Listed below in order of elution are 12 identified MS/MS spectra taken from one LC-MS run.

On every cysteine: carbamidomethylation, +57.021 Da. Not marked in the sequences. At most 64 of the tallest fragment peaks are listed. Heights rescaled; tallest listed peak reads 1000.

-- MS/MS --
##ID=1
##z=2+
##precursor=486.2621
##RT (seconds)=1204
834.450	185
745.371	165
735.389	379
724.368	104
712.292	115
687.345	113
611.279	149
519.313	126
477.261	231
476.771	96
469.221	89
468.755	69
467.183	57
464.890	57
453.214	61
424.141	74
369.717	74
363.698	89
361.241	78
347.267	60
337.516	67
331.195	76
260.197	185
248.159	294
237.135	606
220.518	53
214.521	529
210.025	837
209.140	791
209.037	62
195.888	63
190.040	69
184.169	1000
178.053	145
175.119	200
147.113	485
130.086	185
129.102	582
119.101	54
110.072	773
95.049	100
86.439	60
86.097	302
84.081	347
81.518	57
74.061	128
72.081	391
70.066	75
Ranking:
1. HVTDGTLTK 99%
Mods: none
Mass error: +1.3 ppm
Explained intensity: 57%
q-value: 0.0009
Annotation:
V immonium 72.081
T immonium 74.061
K-NH3 immonium 84.081
L/I immonium 86.097
H immonium 110.072
y(1)-H2O 129.102
y(1)-NH3 130.086
y(1) 147.113
a(2) 209.140
b(2) 237.135
y(2) 248.159
y(3) 361.241
b(4) 453.214
prec-H2O^2 477.261
y(5) 519.313
b(6) 611.279
b(7) 724.368
y(7) 735.389
y(8) 834.450

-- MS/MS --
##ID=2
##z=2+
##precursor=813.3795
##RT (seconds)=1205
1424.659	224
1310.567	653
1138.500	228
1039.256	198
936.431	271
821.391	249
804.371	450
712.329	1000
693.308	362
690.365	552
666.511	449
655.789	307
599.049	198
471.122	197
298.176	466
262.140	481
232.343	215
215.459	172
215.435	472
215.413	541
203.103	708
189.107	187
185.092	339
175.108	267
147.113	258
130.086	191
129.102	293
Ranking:
1. TTIGDTTDKNTTDDK 99%
Mods: none
Mass error: +1.0 ppm
Explained intensity: 66%
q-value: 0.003
Annotation:
y(1)-H2O 129.102
y(1)-NH3 130.086
y(1) 147.113
a(2) 175.108
b(2)-H2O 185.092
b(2) 203.103
y(2) 262.140
b(3)-H2O 298.176
y(12)^2 655.789
y(6) 693.308
y(13)^2 712.329
prec-H2O^2 804.371
y(7) 821.391
y(8) 936.431
y(10) 1138.500
y(12) 1310.567

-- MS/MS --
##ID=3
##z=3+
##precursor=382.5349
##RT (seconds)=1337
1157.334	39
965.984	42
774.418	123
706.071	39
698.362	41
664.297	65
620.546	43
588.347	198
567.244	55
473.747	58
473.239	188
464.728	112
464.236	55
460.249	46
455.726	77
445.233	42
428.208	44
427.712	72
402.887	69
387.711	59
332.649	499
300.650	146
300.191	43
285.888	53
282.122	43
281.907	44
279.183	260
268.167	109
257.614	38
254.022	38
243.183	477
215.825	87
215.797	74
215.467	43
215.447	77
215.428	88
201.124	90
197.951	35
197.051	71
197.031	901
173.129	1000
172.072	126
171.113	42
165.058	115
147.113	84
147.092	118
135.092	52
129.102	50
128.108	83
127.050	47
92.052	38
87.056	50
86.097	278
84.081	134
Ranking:
1. SIGNGEGLRDK 90%
Mods: none
Mass error: -0.7 ppm
Explained intensity: 35%
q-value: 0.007
Annotation:
K-NH3 immonium 84.081
L/I immonium 86.097
N immonium 87.056
y(1)-H2O 129.102
y(1) 147.113
a(2) 173.129
b(2) 201.124
y(7)^2 387.711
y(9)-H2O^2 464.236
y(9)-NH3^2 464.728
y(9)^2 473.239
y(5) 588.347
y(7) 774.418

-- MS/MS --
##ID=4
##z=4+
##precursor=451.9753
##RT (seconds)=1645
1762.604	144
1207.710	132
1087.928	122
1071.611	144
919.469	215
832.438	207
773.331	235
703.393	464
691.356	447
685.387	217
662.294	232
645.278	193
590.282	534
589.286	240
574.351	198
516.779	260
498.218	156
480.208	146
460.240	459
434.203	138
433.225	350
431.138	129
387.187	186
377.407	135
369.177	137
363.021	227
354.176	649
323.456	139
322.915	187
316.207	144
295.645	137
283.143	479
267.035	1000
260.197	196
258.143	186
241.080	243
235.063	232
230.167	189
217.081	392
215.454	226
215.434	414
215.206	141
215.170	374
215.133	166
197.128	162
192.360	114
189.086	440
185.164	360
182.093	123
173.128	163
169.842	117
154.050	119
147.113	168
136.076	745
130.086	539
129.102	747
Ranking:
1. KEEEEQLSEEDAKLK 99%
Mods: none
Mass error: -0.9 ppm
Explained intensity: 32%
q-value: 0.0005
Annotation:
y(1)-H2O 129.102
y(1)-NH3 130.086
y(1) 147.113
y(4)^2 230.167
b(2) 258.143
y(2) 260.197
b(3)-H2O 369.177
b(3) 387.187
y(8)^2 460.240
b(4)-H2O 498.218
y(9)^2 516.779
y(5) 574.351
b(5) 645.278
y(6)-H2O 685.387
y(6) 703.393
b(6) 773.331
y(7) 832.438
y(8) 919.469

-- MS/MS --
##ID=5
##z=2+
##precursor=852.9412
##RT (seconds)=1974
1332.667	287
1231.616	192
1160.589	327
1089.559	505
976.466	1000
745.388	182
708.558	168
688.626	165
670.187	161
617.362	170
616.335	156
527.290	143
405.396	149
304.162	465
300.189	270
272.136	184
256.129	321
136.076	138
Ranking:
1. VSSVTAAIGSSPTKDER 90%
Mods: none
Mass error: -0.7 ppm
Explained intensity: 72%
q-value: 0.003
Annotation:
b(3)-H2O 256.129
y(2) 304.162
b(6)-H2O 527.290
b(7) 616.335
y(6) 745.388
y(9) 976.466
y(10) 1089.559
y(11) 1160.589
y(12) 1231.616
y(13) 1332.667

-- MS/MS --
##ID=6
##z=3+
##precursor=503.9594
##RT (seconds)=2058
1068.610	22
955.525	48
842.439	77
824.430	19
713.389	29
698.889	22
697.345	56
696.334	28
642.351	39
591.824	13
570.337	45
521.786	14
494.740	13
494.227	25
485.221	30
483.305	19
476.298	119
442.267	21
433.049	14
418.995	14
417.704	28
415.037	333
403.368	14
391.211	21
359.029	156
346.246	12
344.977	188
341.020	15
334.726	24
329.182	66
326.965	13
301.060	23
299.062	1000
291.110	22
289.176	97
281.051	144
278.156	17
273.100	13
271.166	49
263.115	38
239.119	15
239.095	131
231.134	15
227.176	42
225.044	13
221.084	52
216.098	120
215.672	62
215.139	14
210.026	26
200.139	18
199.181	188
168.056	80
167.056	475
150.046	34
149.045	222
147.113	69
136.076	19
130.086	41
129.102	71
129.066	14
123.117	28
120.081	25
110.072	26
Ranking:
1. IITNLIETEHAKK 90%
Mods: none
Mass error: +0.1 ppm
Explained intensity: 16%
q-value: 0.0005
Annotation:
H immonium 110.072
y(1)-H2O 129.102
y(1)-NH3 130.086
y(1) 147.113
a(2) 199.181
b(2) 227.176
y(3) 346.246
b(4) 442.267
y(4) 483.305
y(10)^2 591.824
y(11)^2 642.351
y(12)^2 698.889
y(6) 713.389
y(7)-H2O 824.430
y(7) 842.439
y(8) 955.525
y(9) 1068.610

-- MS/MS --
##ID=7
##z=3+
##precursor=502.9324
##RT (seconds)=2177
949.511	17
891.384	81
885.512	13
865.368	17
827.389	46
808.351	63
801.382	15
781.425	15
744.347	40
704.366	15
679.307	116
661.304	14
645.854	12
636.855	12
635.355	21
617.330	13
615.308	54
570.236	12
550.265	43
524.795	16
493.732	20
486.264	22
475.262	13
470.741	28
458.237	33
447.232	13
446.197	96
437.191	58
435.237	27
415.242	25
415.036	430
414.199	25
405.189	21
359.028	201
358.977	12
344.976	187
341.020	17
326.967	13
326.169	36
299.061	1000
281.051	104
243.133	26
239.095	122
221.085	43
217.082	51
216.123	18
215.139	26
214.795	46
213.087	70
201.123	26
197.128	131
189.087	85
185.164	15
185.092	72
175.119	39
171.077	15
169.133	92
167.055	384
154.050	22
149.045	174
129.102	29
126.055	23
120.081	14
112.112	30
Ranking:
1. SEELVNSINVM(ox)KK 90%
Mods: oxidation on M11
Mass error: -0.4 ppm
Explained intensity: 6%
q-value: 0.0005
Annotation:
y(1)-H2O 129.102
a(2) 189.087
b(2) 217.082
y(8)^2 475.262
y(9)^2 524.795
y(5) 635.355
y(11)-H2O^2 636.855
y(11)^2 645.854
y(8)-CH4SO 885.512
y(8) 949.511

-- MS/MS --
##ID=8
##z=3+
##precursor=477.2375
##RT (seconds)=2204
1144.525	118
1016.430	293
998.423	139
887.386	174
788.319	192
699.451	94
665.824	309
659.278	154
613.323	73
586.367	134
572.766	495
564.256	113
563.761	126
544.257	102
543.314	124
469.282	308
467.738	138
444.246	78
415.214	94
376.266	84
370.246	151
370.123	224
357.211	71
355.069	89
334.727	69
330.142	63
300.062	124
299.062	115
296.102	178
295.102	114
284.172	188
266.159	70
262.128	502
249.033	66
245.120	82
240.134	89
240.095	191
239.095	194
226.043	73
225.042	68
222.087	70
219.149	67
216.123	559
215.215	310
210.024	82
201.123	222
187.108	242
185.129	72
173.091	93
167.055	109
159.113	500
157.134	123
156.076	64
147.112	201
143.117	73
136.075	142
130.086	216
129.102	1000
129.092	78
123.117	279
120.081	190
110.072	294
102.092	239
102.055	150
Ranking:
1. VSVKEVEDEMHK 99%
Mods: none
Mass error: -0.8 ppm
Explained intensity: 48%
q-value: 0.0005
Annotation:
E immonium 102.055
H immonium 110.072
y(1)-H2O 129.102
y(1)-NH3 130.086
y(1) 147.112
a(2) 159.113
b(2) 187.108
y(2)-H2O 266.159
y(2) 284.172
y(5)^2 330.142
int. VKE 357.211
y(3) 415.214
int. SVKE 444.246
b(5) 543.314
y(4) 544.257
y(9)-H2O^2 563.761
y(9)-NH3^2 564.256
y(9)^2 572.766
y(5) 659.278
y(11)^2 665.824
y(6) 788.319
y(7) 887.386
y(8)-H2O 998.423
y(8) 1016.430
y(9) 1144.525

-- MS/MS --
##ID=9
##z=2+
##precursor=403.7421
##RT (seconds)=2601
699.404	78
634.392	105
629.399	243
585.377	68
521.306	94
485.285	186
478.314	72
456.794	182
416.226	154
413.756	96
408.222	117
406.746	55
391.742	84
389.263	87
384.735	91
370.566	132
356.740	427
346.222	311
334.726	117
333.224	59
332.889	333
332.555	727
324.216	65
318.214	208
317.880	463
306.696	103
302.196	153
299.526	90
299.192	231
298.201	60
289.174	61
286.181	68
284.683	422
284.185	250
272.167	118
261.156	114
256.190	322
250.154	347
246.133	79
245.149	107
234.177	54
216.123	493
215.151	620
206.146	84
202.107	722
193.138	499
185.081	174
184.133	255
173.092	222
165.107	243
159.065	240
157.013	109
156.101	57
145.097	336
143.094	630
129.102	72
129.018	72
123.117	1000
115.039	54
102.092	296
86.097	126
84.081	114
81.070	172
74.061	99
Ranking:
1. TALLFNK 90%
Mods: none
Mass error: -0.2 ppm
Explained intensity: 11%
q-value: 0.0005
Annotation:
a(1) 74.061
K-NH3 immonium 84.081
L/I immonium 86.097
y(1)-H2O 129.102
a(2) 145.097
b(2) 173.092
y(2) 261.156
b(3) 286.181
y(3) 408.222
y(4) 521.306
y(5) 634.392

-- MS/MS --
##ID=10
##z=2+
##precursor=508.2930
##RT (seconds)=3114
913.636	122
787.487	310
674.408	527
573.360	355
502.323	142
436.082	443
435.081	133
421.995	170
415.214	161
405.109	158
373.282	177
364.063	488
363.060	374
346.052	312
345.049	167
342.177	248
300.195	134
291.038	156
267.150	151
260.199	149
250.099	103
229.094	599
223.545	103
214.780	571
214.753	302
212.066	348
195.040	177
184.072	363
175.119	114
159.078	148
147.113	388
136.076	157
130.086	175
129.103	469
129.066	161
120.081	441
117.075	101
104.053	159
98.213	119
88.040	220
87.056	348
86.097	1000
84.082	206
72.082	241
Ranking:
1. NNLTAELLK 99%
Mods: none
Mass error: +0.5 ppm
Explained intensity: 46%
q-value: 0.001
Annotation:
K-NH3 immonium 84.082
L/I immonium 86.097
a(1) 87.056
y(1)-H2O 129.103
y(1)-NH3 130.086
y(1) 147.113
b(2)-NH3 212.066
b(2) 229.094
y(2) 260.199
b(3) 342.177
y(3) 373.282
y(4) 502.323
y(5) 573.360
y(6) 674.408
y(7) 787.487

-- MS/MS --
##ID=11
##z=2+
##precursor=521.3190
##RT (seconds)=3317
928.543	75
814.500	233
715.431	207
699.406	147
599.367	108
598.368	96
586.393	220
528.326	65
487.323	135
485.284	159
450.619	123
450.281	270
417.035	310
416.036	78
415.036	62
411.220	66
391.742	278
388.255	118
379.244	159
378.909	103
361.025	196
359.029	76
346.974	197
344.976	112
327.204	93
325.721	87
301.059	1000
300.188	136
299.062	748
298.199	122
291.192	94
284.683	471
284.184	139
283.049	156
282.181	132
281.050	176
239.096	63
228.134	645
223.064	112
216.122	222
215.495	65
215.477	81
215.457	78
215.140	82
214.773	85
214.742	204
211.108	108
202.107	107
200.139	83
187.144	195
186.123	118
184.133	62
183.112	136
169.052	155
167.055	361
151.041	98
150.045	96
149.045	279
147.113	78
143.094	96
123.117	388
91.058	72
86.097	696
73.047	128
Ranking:
1. LNVEVVQLK 99%
Mods: none
Mass error: +0.4 ppm
Explained intensity: 23%
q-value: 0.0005
Annotation:
L/I immonium 86.097
y(1) 147.113
a(2) 200.139
b(2)-NH3 211.108
b(2) 228.134
b(3) 327.204
y(3) 388.255
y(4) 487.323
y(5) 586.393
y(6) 715.431
y(7) 814.500
y(8) 928.543

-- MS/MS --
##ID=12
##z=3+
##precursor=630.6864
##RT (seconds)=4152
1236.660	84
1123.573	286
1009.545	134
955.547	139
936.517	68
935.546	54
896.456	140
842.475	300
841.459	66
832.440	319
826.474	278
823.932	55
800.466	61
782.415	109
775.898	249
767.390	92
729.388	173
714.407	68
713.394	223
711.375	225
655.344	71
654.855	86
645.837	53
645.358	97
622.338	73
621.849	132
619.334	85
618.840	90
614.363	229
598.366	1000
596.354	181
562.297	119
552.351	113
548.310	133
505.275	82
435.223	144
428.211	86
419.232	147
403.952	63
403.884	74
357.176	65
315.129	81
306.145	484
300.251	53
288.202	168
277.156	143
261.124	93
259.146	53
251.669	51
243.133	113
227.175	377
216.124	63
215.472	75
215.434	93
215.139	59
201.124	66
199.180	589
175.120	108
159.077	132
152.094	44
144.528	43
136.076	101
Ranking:
1. ILLENAINLNHEVELR 99%
Mods: none
Mass error: +0.2 ppm
Explained intensity: 39%
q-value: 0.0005
Annotation:
y(1) 175.120
a(2) 199.180
b(2) 227.175
y(2) 288.202
int. ENA 315.129
int. LEN 357.176
int. LENA 428.211
y(8)^2 505.275
y(9)^2 562.297
y(10)^2 618.840
y(5) 645.358
y(11)-NH3^2 645.837
y(12)^2 711.375
y(13)-NH3^2 767.390
y(13)^2 775.898
y(6) 782.415
y(14)-NH3^2 823.932
y(14)^2 832.440
y(7) 896.456
y(8) 1009.545
y(9) 1123.573
y(10) 1236.660

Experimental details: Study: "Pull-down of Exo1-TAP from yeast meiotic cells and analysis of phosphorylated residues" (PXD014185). Sample organism: Saccharomyces cerevisiae. enzyme=trypsin. Fragment spectra were generated by HCD and measured on Q Exactive HF-X.